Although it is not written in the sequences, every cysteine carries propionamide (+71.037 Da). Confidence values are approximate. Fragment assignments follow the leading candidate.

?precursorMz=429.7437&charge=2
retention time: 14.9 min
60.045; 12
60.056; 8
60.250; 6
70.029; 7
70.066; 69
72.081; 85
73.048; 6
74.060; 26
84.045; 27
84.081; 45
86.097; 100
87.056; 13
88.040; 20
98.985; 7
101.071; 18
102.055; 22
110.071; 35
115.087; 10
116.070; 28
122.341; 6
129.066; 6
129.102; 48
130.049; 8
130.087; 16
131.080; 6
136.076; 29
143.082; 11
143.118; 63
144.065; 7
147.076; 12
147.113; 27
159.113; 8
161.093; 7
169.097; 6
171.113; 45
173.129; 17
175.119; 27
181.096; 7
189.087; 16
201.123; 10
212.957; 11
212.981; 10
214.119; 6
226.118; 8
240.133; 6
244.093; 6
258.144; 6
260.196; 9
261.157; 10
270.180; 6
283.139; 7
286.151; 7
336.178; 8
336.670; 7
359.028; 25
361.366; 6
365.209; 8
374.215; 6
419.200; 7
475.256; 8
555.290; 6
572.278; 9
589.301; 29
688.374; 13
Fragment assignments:
y1 +R	175.12
y3 +AQ	374.22
y4 +T	475.26
y5 +N	589.30
y6 +V	688.37
b2 +GI	171.11
b3 +V	270.18
y2-NH3	286.15
y5-NH3	572.28
y6-NH3^2	336.18
a2	143.12
V immonium	72.08
T immonium	74.06
Q-NH3 immonium	84.05
L/I immonium	86.10
N immonium	87.06
Q immonium	101.07
Proposed peptides: {"GIVNTAQR": "98%"}
PTMs: none; Molecular formula: C35H63N13O12; Theoretical neutral mass: 857.4719 Da; Error: +1.1 ppm; Matched intensity: 43%; Measured neutral mass: 857.473 Da; Order not fixed by the main ion series: G1-I2, A6-Q7

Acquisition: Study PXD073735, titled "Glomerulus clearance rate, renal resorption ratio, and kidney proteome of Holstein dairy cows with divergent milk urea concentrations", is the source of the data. Origin (species): Bos taurus. Enzymatic digestion was performed using trypsin. The peptides were measured on Q Exactive HF.